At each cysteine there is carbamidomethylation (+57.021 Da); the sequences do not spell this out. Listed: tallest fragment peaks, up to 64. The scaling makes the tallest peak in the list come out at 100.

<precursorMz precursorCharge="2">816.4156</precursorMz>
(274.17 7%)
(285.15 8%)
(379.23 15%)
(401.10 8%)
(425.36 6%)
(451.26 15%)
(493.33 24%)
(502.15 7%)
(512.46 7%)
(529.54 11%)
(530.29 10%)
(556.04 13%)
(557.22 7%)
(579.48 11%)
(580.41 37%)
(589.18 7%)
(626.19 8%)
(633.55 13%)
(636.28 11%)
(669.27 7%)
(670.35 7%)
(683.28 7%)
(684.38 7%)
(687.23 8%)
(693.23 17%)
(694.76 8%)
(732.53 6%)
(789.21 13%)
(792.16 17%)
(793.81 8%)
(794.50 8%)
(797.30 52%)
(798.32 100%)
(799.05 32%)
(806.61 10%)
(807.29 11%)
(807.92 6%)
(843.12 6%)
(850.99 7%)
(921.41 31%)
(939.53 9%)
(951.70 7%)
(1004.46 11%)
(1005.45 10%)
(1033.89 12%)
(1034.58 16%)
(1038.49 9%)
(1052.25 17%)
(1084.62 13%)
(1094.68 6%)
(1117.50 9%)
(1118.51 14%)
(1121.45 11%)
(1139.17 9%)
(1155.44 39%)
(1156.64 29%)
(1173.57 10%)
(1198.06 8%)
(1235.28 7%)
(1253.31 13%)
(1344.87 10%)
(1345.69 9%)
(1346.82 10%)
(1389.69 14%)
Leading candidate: EISFAYEVLSNPEK[Label:13C(6)] [99%]
PTMs: a heavy SILAC label on K14 | Molecular formula: C68[13C]6H112N16O25 | Monoisotopic mass: 1630.8186 Da | Source protein: DnaJ homolog subfamily A member 2 (Dnaja2, Q9QYJ0) | Protein positions: 49-62 | Protein's organism: Mus musculus | Observed mass: 1630.817 Da | Stretches of unproven order: E1-I2, S3-F4, P12-K14
Explained peaks: 379.23: y3; 493.33: y4; 580.41: y5; 683.28: a6; 693.23: y6 or b6-H2O; 792.16: y7; 807.29: precursor-H2O 2+; 921.41: y8; 939.53: b8; 1034.58: b9-H2O; 1052.25: b9; 1084.62: y9; 1121.45: b10-H2O; 1155.44: y10; 1253.31: b11; 1389.69: y12

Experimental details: Sampled organism(s): Mus musculus. TtT/GF cells SILAC-labelled (light Arg/Lys vs 13C6 Arg/Lys); vehicle (light) mixed with TGFβ or SB431542 (heavy) samples; proteins fractionated into about 24 fractions; LC-MS/MS on LTQ Orbitrap. Experimental condition: strain: TtT/GF; material: cultured cells; silac mix: vehicle (light) and TGFβ (heavy); fraction: fraction 3. Cleaved with trypsin. Measured on LTQ Orbitrap. Fragment tolerance: 0.5 m/z.